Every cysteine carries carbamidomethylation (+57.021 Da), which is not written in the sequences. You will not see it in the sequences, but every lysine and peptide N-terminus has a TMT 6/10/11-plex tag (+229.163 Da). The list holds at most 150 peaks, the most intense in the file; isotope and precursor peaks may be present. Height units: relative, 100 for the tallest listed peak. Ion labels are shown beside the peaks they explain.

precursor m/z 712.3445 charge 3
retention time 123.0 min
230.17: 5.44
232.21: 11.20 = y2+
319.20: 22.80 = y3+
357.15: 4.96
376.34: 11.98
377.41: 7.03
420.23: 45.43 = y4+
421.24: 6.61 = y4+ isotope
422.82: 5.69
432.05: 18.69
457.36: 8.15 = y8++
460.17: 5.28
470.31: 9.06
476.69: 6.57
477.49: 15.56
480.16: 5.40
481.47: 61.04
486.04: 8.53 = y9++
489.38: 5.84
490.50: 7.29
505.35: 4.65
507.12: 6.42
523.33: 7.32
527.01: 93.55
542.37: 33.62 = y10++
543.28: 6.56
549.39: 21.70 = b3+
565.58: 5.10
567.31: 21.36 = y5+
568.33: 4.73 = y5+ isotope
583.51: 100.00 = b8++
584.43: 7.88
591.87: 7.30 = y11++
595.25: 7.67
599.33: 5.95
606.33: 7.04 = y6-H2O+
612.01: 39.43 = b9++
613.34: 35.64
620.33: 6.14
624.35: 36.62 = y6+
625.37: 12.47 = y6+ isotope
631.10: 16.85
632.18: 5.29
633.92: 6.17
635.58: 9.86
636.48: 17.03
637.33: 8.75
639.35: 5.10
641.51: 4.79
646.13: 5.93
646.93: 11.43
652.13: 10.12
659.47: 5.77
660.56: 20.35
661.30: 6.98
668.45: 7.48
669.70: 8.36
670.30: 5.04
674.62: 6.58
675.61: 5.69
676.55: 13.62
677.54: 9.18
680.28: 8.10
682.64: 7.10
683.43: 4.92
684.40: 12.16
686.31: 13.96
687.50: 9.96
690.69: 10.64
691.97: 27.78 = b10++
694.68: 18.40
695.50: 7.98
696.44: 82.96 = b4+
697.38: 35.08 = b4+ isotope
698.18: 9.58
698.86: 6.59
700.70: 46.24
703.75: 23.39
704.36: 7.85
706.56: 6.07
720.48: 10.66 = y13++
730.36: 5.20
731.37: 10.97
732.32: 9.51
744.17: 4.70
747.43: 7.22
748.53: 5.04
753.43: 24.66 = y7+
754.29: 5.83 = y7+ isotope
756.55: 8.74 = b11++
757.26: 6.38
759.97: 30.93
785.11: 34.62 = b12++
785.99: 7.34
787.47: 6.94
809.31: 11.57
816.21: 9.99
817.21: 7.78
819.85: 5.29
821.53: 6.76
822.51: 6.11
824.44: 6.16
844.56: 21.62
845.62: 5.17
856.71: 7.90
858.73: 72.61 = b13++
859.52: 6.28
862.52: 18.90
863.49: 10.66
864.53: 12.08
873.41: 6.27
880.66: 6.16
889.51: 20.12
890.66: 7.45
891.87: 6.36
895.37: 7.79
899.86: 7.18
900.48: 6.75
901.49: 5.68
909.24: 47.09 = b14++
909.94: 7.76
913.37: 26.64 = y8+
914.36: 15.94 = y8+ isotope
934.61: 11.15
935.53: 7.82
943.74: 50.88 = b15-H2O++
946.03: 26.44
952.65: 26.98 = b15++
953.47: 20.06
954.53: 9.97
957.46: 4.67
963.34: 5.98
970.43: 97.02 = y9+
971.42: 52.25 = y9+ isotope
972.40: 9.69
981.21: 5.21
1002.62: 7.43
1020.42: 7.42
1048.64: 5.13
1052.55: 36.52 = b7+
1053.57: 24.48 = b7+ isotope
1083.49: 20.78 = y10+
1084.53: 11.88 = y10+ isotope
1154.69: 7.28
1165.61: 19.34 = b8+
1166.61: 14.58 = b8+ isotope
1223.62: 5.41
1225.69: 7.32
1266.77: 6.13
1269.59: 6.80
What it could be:
- FTAFPCVLGCEGFTSGR	0.99
Molecular formula: C92[13C]4H144N23[15N]O27S2
Calculated mass: 2134.0179 Da
Mass error: -2.9 ppm
Matched intensity: 48%
Bonds covered: 12 of 16
Source protein: E3 ubiquitin-protein ligase TRIM38 (TRIM38, O00635)
Protein's organism: Homo sapiens
Observed mass: 2134.012 Da
Order taken from the database: F1-A3, P5-C6, G16-R17

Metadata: Derived from Homo sapiens. Conditions of this sample: fraction: 2. Proteins were digested with trypsin. Instrument used: Orbitrap Fusion Lumos. Fragmentation used: CID. MS2 resolution: low (0.5 m/z tolerance).